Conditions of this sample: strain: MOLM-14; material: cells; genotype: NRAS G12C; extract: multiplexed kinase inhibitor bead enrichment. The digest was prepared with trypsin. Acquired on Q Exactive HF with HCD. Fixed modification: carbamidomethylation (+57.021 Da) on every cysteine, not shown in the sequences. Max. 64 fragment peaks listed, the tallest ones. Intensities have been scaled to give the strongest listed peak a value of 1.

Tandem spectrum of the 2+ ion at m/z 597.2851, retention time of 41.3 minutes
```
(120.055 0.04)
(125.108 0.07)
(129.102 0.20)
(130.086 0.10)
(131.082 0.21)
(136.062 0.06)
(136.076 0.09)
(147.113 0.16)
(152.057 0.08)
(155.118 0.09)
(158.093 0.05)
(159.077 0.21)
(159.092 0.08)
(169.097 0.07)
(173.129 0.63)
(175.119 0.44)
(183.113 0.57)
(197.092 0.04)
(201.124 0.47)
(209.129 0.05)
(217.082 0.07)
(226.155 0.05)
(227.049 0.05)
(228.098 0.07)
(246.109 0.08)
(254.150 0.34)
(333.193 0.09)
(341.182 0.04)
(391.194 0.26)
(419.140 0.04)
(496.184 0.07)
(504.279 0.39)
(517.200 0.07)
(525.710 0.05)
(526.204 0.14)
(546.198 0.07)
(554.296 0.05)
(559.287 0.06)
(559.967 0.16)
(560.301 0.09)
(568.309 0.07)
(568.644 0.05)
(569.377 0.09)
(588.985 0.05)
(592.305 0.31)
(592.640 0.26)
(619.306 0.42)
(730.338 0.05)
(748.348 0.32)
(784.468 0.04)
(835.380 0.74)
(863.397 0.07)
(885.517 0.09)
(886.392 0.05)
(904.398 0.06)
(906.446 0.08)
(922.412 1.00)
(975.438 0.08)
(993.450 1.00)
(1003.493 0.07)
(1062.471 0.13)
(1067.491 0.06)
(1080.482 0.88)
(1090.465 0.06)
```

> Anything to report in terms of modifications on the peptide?
No modification to report.

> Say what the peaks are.
y1	175.119
y3	391.194
y4	504.279
y5	619.306
y6	748.348
y7	835.380
y8	922.412
y9	993.450
y10	1080.482
b2	201.124
y1-NH3	158.093
y6-H2O	730.338
y8-H2O	904.398
y9-H2O	975.438
y10-H2O	1062.471
b2-H2O	183.113
b3-H2O	254.150
b4-H2O	341.182
a2	173.129
internal SA-CO	131.082
internal SA	159.077
internal SE	217.082
internal SAS-H2O	228.098
internal SAS	246.109
internal SSED	419.140

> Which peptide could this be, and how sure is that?
LSASSEDISER
ID confidence: very high
Alternatives: none close

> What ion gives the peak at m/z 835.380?
It is y7 at m/z 835.380: the last 7 residues (SEDISER), charge 1+.

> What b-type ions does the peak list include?
b2.